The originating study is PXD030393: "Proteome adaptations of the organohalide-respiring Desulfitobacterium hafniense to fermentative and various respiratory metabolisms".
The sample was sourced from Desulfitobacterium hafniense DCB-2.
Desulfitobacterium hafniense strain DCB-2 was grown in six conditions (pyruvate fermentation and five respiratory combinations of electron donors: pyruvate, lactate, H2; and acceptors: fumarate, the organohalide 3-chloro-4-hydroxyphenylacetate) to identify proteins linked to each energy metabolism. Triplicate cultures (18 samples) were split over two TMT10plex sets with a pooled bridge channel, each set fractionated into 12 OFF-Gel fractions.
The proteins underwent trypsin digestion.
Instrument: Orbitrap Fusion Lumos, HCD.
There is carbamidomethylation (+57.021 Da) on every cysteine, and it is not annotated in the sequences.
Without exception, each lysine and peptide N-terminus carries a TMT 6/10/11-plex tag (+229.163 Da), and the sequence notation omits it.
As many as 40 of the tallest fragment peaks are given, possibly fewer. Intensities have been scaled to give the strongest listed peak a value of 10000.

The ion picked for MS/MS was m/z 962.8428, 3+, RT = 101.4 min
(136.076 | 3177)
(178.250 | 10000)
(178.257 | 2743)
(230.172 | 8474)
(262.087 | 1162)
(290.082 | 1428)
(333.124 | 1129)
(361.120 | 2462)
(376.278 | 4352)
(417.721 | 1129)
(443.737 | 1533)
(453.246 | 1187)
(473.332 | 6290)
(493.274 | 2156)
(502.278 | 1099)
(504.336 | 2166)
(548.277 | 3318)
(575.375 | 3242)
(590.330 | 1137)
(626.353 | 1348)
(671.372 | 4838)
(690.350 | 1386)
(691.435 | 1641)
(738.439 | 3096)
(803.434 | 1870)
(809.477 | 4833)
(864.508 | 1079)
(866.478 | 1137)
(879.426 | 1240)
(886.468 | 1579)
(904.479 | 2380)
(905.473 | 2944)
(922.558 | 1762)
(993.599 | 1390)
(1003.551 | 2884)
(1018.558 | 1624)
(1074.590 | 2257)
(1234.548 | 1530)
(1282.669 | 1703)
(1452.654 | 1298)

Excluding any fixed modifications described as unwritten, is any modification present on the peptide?
Yes. Modification entry: oxidation on M1 and oxidation on M11.

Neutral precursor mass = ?
Mass (neutral) 2885.507 Da, computed as (m/z − 1.00728) × 3.

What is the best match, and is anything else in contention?
M(+15.99)ANQITVAGGM(+15.99)IGVCEAIAYAQK [confident]

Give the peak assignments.
  136.08 immonium Y
  230.17 tag ion
  262.09 internal GGM(+15.99)
  333.12 internal AGGM(+15.99)
  361.12 internal CEA
  376.28 y1
  504.34 y2
  575.38 y3
  626.35 b4-CH4SO
  690.35 b4
  738.44 y4
  803.43 b5
  809.48 y5
  886.47 b6-H2O
  904.48 b6
  922.56 y6
  993.60 y7
  1003.55 b7
  1074.59 b8
  1282.67 y9

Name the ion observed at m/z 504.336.
mz=504.336; ion=y2; description=the last 2 residues (QK), charge 1+

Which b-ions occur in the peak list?
b4, b5, b6, b7 and b8.

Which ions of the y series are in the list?
y1, y2, y3, y4, y5, y6, y7 and y9.